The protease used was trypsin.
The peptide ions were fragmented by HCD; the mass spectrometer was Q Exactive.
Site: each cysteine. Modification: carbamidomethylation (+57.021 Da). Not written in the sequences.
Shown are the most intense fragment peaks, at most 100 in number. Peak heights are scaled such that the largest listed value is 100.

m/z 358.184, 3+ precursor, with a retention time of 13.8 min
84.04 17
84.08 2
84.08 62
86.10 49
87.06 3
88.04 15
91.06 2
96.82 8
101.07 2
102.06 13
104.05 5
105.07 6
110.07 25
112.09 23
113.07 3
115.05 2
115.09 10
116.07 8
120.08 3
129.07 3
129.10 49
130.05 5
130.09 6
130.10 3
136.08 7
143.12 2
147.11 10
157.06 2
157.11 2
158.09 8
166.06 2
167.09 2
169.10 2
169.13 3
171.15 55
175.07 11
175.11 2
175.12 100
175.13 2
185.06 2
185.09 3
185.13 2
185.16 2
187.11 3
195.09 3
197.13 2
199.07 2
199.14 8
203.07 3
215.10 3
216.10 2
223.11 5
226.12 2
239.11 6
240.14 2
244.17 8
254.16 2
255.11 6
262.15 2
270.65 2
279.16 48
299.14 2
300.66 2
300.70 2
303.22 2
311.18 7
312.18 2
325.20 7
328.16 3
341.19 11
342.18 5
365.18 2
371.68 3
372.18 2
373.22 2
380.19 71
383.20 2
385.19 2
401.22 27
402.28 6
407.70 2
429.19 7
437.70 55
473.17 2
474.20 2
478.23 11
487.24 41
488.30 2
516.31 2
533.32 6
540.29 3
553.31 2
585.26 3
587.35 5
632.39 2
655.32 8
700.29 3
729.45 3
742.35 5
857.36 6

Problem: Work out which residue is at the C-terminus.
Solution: Arginine (R).

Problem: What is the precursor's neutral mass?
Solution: 1071.530 Da, from (m/z − 1.00728) × 3.

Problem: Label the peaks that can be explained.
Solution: y(1) +R 175.12, y(3) +PE 401.22, y(4)++ +R 279.16, y(6)++ +SD 380.19, y(7)++ +D 437.70, y(8)++ +V 487.24, b(2) +VV 199.14, y(1)-H2O 157.11, y(1)-NH3 158.09, y(4)-NH3 540.29, y(4)-NH3++ 270.65, y(5)-NH3++ 328.16, y(6)-NH3 742.35, y(6)-NH3++ 371.68, y(7)-NH3++ 429.19, y(8)-H2O++ 478.23, a(2) 171.15, int. DS-CO 175.07, int. DS-H2O 185.06, int. VD-CO 187.11, int. DS 203.07, int. VD 215.10, int. RP 254.16, int. DSDR 474.20, imm E-H2O 84.04, imm D 88.04, imm E 102.06, imm R-NH3 112.09

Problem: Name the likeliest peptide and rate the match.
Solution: {"VVDSDRPER": 0.99}

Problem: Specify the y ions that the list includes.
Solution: y1, y3, y4, y6, y7 and y8.

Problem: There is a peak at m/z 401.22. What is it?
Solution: m/z 401.22 is labelled y(3), which refers to the last 3 residues (PER), charge 1+.